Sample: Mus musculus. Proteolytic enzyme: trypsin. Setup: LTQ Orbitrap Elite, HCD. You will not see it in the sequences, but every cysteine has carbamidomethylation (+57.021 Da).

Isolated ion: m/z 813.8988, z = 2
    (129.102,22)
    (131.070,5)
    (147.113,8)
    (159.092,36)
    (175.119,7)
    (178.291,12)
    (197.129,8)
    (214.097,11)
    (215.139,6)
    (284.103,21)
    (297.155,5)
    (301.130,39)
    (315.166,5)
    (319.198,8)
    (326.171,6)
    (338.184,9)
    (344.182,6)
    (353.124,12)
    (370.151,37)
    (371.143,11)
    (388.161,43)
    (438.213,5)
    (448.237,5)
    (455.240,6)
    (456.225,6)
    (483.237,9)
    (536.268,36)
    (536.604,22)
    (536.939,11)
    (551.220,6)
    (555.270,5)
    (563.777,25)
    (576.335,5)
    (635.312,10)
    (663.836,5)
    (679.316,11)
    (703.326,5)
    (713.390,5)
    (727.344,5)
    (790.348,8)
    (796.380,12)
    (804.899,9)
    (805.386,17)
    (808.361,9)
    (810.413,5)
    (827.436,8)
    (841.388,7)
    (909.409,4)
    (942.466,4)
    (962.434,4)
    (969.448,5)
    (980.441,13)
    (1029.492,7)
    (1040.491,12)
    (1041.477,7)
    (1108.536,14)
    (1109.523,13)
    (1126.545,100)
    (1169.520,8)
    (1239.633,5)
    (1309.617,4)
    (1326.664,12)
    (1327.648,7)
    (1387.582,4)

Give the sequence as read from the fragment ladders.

At charge 2+, a precursor m/z of 813.8988 gives a neutral mass of 1625.783 Da.

y ladder as read from the C-terminus, with water plus a proton (19.018) as the base:
y1 147.113: +128.095 = K
y3 319.198: +172.085 = a gap consistent with A + T
y4 448.237: +129.039 = E
y5 576.335: +128.098 = K
y6 713.390: +137.055 = H
y7 827.436: +114.046 = N
y8 942.466: +115.030 = D
y9 1029.492: +87.026 = S
y10 1126.545: +97.053 = P
y11 1239.633: +113.088 = L/I
y12 1326.664: +87.031 = S
Last y -> MH+ (whole peptide): 300.13 = a gap consistent with H + Y, or N + W

For the b series, read from the N-terminus and start from a proton (1.007):
b2 301.130: +300.123 = a gap consistent with H + Y, or N + W
b3 388.161: +87.031 = S

Sequence with mass gaps: [gap 300.123]SLPSDNHKE[gap 172.085]K. Leu and Ile weigh the same, so both are written L.

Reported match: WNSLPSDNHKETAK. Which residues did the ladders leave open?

300.123 Da is WN, whose residues add up to 300.122.
172.085 Da is TA, whose residues add up to 172.085.
Total: 1625.780 Da calculated, 1625.783 Da from the precursor.

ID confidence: secure, 99%
Explained peaks: {"y10": 1126.545, "b3": 388.161, "b2": 301.130, "b3-H2O": 370.151, "W immonium": 159.092, "y10^2": 563.777, "y1-H2O": 129.102, "b2-NH3": 284.103, "precursor-NH3^2": 805.386, "y10-H2O": 1108.536, "y10-NH3": 1109.523, "y12": 1326.664, "internal PSDNHK": 679.316, "b4-H2O": 483.237, "precursor-H2O^2": 804.899, "y7": 827.436, "y3": 319.198, "y1": 147.113, "y9": 1029.492, "internal PSDNH": 551.220, "y12^2": 663.836, "internal NSL": 315.166, "y5": 576.335, "y7-NH3": 810.413, "y10-NH3^2": 555.270, "internal NSL-H2O": 297.155, "y11": 1239.633, "y6": 713.390, "y4": 448.237, "y8": 942.466}